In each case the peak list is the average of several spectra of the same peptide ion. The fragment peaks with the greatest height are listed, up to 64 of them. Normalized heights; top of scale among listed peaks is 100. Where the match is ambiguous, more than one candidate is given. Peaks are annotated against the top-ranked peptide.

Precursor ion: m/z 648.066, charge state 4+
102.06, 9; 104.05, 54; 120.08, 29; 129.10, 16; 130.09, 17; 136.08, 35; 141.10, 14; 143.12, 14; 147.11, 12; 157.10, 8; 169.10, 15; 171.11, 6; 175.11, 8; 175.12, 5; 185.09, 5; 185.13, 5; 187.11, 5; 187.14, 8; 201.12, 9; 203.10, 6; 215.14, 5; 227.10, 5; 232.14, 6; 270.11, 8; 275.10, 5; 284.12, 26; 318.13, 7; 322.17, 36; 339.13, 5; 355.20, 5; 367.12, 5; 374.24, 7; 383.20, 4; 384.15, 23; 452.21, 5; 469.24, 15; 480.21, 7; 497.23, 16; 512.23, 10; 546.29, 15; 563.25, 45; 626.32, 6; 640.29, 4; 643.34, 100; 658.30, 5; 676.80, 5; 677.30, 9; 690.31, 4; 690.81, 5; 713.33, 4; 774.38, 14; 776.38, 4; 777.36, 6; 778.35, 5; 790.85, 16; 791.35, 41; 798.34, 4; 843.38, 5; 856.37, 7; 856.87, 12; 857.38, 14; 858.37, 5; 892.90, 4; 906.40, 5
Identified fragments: 147.11 is y1, 374.24 is y3, 546.29 is y5, 643.34 is y6, 322.17 is y6++, 774.38 is y7, 203.10 is b2, 318.13 is b3, 129.10 is y1-H2O, 130.09 is y1-NH3, 185.09 is b2-H2O, 658.30 is b7-H2O, 175.11 is a2, 270.11 is int(PGD), 284.12 is int(PEG), 383.20 is int(PEGV), 384.15 is int(PGDN), 497.23 is int(PGDNI), 512.23 is int(PEGVE), 102.06 is E immonium, 104.05 is M immonium
Suggested sequence: TTDVTGTIELPEGVEM[+43.0058]VMPGDNIK (90%)
Mods: carbamylation on M16 | Molecular formula: C109H181N27O41S2 | Bonds covered: 7 of 23 | Residues whose order the peaks leave open: V4-V17, G20-D21, N22-I23

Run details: Sample organism: Escherichia coli. The fragmentation method was HCD.